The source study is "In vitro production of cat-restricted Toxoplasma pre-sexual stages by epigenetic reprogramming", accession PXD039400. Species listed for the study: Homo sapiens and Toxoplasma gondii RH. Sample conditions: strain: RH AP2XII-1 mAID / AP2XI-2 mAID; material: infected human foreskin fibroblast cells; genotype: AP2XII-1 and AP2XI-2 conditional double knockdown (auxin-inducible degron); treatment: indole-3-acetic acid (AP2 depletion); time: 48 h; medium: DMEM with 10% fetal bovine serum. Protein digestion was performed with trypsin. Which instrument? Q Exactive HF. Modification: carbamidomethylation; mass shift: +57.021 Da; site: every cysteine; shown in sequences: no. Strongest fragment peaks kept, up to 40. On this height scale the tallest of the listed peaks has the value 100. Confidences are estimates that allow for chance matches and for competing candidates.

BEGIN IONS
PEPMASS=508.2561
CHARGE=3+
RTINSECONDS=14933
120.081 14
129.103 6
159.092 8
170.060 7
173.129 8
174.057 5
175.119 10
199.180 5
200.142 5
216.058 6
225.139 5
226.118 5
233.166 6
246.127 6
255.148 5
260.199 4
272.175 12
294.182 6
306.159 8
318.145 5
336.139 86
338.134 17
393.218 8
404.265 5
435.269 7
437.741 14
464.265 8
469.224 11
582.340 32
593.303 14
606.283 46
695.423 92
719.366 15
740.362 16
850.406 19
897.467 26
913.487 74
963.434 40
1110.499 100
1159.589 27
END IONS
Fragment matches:
imm. F	120.081
imm. W	159.092
y1+	175.119
a2+	272.175
y2+	306.159
y3+	469.224
y4+	606.283
y5+	719.366
y7+	963.434
y8+	1110.499
Suggested sequence: WLIFDEIHYMR
Chance of being right: 99%
Modified residues: none
Elemental formula: C73H103N17O17S
Calculated mass: 1521.7439 Da
Precursor error: +1.7 ppm
Matched intensity: 33%
Bonds covered: 7 of 10
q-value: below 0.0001
Organism: Toxoplasma gondii
Precursor neutral mass: 1521.746 Da
Order taken from the database: W1-I3, D5-E6